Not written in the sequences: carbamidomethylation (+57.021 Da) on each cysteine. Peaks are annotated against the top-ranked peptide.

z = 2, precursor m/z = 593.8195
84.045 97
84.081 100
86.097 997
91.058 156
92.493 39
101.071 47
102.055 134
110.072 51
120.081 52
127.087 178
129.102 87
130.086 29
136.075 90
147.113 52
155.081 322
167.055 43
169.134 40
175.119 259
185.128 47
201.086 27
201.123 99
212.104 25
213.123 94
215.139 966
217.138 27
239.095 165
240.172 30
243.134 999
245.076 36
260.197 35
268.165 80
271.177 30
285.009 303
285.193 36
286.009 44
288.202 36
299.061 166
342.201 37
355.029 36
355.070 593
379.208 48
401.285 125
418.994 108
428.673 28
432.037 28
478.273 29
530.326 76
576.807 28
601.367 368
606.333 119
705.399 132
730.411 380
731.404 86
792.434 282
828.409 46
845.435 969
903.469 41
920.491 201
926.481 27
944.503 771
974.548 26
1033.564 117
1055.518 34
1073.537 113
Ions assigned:
y1 +R	175.119
y2 +L	288.202
y3 +L	401.285
y4 +E	530.326
y5 +A	601.367
y6 +E	730.411
y7 +N[+0.9840]	845.435
y8 +V	944.503
y9 +E	1073.537
b2 +LE	243.134
b3 +V	342.201
y2-17	271.177
y7-17	828.409
y8-18	926.481
a2	215.139
internal EA	201.086
internal N[+0.9840]E	245.076
Imm-E-18	84.045
Imm-L/I	86.097
Imm-E	102.055
Match: LEVN[+0.9840]EAELLR
Match probability: 0.99
Other candidates: nothing close
Molecular formula: C51H87N13O19
Intensity explained: 60%
Protein match: Caveolae-associated protein 1 (CAVIN1, Q6NZI2)
Protein positions: 138-147
Residues the ladder does not order: none

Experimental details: In terms of species, the sample is from Homo sapiens. Conditions of this sample: material: omental adipose tissue; method: label-free, Q Exactive. Cleaved with trypsin. Fragment ions were generated by HCD.